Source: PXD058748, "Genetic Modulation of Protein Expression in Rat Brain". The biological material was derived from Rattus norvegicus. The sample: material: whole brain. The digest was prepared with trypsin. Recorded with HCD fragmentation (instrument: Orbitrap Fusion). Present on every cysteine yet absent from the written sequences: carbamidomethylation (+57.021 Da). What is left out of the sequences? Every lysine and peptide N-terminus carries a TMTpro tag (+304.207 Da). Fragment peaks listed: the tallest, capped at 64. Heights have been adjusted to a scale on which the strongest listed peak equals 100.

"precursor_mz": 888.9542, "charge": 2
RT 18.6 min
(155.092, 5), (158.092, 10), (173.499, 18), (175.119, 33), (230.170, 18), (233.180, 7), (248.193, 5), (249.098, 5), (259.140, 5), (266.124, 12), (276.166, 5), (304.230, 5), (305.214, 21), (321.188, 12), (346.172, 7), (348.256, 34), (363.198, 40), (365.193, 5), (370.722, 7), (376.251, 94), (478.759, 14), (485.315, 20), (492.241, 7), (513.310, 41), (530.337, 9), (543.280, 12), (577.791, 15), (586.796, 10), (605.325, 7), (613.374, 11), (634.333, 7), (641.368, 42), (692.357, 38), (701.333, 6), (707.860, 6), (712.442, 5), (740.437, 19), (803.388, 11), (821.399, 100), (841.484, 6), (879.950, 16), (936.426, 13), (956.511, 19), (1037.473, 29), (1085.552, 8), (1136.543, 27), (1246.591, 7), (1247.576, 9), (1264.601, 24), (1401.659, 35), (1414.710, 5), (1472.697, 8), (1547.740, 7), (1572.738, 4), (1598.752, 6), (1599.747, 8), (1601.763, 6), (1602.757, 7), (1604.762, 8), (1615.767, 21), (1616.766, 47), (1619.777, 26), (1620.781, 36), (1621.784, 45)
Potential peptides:
- AHQVTDESLESTR 99%
Modified residues: only the fixed ones
Chemical formula: C67[13C]7H122N20[15N]2O28
Share of listed intensity explained: 72%
Backbone bonds with an ion: 12 of 12
Species: Rattus norvegicus
Annotation: y1+ at 175.12; y2+ at 276.17; y3+ at 363.20; y4+ at 492.24; y5+ at 605.33; y6+ at 692.36; y7+ at 821.40; y8+ at 936.43; y9+ at 1037.47; y10+ at 1136.54; y11+ at 1264.60; y12+ at 1401.66; y12++ at 701.33; b1+ at 376.25; b2+ at 513.31; b3+ at 641.37; b4+ at 740.44; b5+ at 841.48; b6+ at 956.51; b6++ at 478.76; b7+ at 1085.55; b7++ at 543.28; b8++ at 586.80; b10+ at 1414.71; b10++ at 707.86; y1-NH3+ at 158.09; y2-NH3+ at 259.14; y3-NH3+ at 346.17; y7-H2O+ at 803.39; y11-H2O+ at 1246.59; y11-NH3+ at 1247.58; b8-H2O++ at 577.79; b9-H2O++ at 634.33; a1+ at 348.26; a2+ at 485.32; a3+ at 613.37; a4+ at 712.44; prec-H2O++ at 879.95; internal-HQ at 266.12; internal-HQV at 365.19; tag ion at 305.21